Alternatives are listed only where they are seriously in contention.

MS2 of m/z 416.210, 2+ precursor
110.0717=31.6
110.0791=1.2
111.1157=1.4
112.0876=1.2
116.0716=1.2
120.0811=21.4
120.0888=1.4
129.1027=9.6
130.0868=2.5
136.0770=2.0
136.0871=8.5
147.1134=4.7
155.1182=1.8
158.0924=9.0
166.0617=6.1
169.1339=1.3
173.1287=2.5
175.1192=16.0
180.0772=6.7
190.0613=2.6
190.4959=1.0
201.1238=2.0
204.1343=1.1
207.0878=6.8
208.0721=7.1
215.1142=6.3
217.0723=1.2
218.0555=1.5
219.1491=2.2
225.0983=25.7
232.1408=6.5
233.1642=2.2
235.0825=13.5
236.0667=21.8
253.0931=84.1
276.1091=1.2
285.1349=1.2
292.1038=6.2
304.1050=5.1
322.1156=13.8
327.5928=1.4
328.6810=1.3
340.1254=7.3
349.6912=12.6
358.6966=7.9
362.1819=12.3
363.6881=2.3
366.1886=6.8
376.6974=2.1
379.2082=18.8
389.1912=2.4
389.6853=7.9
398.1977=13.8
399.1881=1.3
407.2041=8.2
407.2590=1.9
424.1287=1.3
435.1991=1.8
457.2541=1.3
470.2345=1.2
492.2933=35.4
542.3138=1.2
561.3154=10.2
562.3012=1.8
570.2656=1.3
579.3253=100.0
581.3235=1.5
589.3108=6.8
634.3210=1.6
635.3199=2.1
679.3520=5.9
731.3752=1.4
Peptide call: DHSLFGR (confidence 99%)
Modified residues: none
Molecular formula: C36H54N12O11
Calculated monoisotopic mass: 830.4035 Da
Backbone bonds with an ion: 6 of 6
Measured neutral mass: 830.405 Da
Order not fixed by the main ion series: none
Ion assignments:
579.3253: y5
253.0931: b2
492.2933: y4
110.0717: Imm-H
225.0983: a2
120.0811: Imm-F
379.2082: y3
175.1192: y1
322.1156: b3-H2O
235.0825: b2-H2O
349.6912: y6-H2O 2+
362.1819: y3-NH3
561.3154: y5-H2O
158.0924: y1-NH3
407.2041: precursor-H2O 2+
358.6966: y6 2+
340.1254: b3
232.1408: y2
215.1142: y2-NH3
173.1287: int SL-CO
201.1238: int SL
435.1991: b4-H2O
562.3012: y5-NH3
112.0876: Imm-R-NH3

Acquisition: Origin (species): Homo sapiens. Enzyme: trypsin. Fragmentation method: HCD.